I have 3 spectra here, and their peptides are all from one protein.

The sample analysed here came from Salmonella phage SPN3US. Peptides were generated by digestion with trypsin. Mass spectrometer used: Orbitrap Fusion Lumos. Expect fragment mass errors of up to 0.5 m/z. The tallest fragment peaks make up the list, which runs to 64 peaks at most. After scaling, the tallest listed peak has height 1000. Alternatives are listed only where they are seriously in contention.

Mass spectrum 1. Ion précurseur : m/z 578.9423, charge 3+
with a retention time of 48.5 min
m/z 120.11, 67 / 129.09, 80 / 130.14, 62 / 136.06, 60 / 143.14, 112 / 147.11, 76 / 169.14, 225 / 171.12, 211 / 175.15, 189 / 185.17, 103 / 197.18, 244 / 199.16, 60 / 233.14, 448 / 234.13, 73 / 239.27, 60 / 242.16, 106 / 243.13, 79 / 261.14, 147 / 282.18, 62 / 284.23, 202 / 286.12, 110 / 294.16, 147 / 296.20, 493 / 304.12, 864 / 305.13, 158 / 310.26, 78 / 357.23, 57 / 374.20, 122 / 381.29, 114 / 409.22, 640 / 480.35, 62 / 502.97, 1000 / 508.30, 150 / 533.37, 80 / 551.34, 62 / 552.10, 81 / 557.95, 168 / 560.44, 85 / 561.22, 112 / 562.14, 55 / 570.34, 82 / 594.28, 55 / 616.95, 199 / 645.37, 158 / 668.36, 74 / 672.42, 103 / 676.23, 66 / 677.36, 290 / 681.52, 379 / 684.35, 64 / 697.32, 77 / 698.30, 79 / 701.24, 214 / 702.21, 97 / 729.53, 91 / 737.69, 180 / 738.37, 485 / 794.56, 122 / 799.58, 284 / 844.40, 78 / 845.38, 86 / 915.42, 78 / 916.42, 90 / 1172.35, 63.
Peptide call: M[+15.9949]LLELDHRYEDER
How sure: confident
Runners-up: nothing close
Labelled peaks: y1 at 175.15, y2 at 304.12, y7^2 at 502.97, y8^2 at 560.44, y9^2 at 616.95, y10^2 at 681.52, y11^2 at 737.69, y12^2 at 794.56, b2 at 261.14, b3 at 374.20, b9^2 at 594.28, y2-18 at 286.12, y8-18^2 at 551.34, y10-18^2 at 672.42, a1 at 120.11, a2 at 233.14, Y immonium at 136.06

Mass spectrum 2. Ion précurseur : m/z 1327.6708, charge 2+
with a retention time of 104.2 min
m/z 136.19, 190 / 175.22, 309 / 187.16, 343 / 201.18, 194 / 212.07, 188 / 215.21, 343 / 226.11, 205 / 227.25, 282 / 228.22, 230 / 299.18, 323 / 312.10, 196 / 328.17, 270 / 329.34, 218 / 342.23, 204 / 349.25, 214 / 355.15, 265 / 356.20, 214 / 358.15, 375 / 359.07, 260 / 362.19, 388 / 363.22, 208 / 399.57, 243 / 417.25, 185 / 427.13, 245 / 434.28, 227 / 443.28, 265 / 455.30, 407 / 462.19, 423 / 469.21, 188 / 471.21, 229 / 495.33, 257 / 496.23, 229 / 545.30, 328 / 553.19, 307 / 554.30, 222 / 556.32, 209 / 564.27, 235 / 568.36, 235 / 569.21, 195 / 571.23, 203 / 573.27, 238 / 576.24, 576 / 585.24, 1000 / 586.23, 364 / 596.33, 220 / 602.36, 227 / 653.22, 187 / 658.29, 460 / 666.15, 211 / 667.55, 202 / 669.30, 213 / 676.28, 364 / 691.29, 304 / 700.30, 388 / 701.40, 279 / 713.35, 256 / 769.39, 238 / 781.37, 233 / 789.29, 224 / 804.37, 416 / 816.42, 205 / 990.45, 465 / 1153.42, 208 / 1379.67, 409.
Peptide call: TILGQYIQADTAPEYWLDTLNTK
How sure: confident
Runners-up: nothing close
Labelled peaks: y3 at 362.19, y5 at 576.24, y6 at 691.29, y7 at 804.37, y8 at 990.45, y9 at 1153.42, y11 at 1379.67, b2 at 215.21, b3 at 328.17, b6 at 676.28, b7 at 789.29, b5-18 at 495.33, b6-18 at 658.29, a2 at 187.16

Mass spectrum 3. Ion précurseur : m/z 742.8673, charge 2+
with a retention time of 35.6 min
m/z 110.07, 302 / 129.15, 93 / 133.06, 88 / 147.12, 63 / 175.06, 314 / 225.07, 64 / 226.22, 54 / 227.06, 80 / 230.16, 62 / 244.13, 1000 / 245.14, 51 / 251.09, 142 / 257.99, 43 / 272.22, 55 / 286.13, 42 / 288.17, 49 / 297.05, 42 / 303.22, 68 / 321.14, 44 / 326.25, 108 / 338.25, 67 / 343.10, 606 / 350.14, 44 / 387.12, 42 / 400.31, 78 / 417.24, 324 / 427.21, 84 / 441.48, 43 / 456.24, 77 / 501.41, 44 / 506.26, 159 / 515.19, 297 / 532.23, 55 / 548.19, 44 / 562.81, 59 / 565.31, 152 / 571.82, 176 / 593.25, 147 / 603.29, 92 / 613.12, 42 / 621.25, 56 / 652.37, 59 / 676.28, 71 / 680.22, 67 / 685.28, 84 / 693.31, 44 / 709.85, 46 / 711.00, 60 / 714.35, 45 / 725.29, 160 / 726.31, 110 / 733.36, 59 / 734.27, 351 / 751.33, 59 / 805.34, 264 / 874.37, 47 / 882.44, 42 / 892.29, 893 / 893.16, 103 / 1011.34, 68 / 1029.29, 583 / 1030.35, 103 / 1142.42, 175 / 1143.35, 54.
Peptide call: DQVLHSAMADNKR
How sure: confident
Runners-up: nothing close
Labelled peaks: y1 at 175.06, y2 at 303.22, y3 at 417.24, y4 at 532.23, y5 at 603.29, y6 at 734.27, y7 at 805.34, y8 at 892.29, y9 at 1029.29, y10 at 1142.42, y10^2 at 571.82, y11^2 at 621.25, y12^2 at 685.28, b2 at 244.13, b3 at 343.10, b4 at 456.24, b5 at 593.25, b6 at 680.22, b7 at 751.33, b8 at 882.44, y2-17 at 286.13, y8-18 at 874.37, y9-18 at 1011.34, y9-18^2 at 506.26, b2-17 at 227.06, b7-18 at 733.36, a5 at 565.31, a6 at 652.37, y4-17 or y9^2 at 515.19, H immonium at 110.07, y8 M+1 at 893.16, y9 M+1 at 1030.35, y10 M+1 at 1143.35

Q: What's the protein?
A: DUF4376 domain-containing protein (SPN3US_0161, G5DEQ4).

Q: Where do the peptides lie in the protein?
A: MLLELDHRYEDER (115-127), TILGQYIQADTAPEYWLDTLNTK (146-168), DQVLHSAMADNKR (188-200).

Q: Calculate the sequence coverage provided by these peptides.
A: Of 223 residues, they cover 49 (22%).